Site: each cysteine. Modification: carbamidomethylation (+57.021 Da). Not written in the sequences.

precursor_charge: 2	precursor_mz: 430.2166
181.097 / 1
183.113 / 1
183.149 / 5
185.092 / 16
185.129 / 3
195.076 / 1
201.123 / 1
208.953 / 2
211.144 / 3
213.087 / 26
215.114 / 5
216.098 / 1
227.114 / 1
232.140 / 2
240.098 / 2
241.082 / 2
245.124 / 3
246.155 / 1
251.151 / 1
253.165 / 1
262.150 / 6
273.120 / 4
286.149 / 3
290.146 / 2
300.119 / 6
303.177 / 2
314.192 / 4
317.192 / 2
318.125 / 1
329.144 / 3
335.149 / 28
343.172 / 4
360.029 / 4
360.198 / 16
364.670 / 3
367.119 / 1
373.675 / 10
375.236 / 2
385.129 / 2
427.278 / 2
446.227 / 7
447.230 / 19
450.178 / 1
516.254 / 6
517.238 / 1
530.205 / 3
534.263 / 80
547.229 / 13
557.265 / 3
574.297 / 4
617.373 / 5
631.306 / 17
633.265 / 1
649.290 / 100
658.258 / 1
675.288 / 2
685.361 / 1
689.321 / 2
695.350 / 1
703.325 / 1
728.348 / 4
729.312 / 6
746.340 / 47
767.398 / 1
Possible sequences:
* LPDSSGAGR | 0.99
Modifications: none | Chemical formula: C34H58N12O14 | Monoisotopic mass: 858.4195 Da | Mass error: -1.0 ppm | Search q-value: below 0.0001 | Source protein: Flagellar attachment zone protein 1 conserved domain-containing protein (LMXM_21_1240, E9AVA8) | Species: Leishmania mexicana | Observed mass: 858.419 Da | Order taken from the database: G8-R9
Fragment ions:
183.149 a2
185.092 int. PD-28
211.144 b2
213.087 int. PD
215.114 y2-17
216.098 int. SGA
232.140 y2
273.120 int. SGAG
286.149 y3-17
300.119 int. PDS
303.177 y3
343.172 y4-17
360.198 y4
364.670 y8-18^2+
373.675 y8^2+
447.230 y5
516.254 y6-18
517.238 y6-17
534.263 y6
649.290 y7
729.312 y8-17
746.340 y8

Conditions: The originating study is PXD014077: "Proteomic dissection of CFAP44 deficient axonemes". Derived from Leishmania mexicana MHOM/GT/2001/U1103. Experimental condition: strain: MHOM/GT/2001/U1103 Cas9 T7; material: flagellar skeletons (axonemes) of promastigotes; genotype: parental (Cas9 T7); extract: detergent- and salt-insoluble flagellar skeleton fraction. Enzymatic digestion was performed using trypsin. Instrument and fragmentation method: Q Exactive, HCD.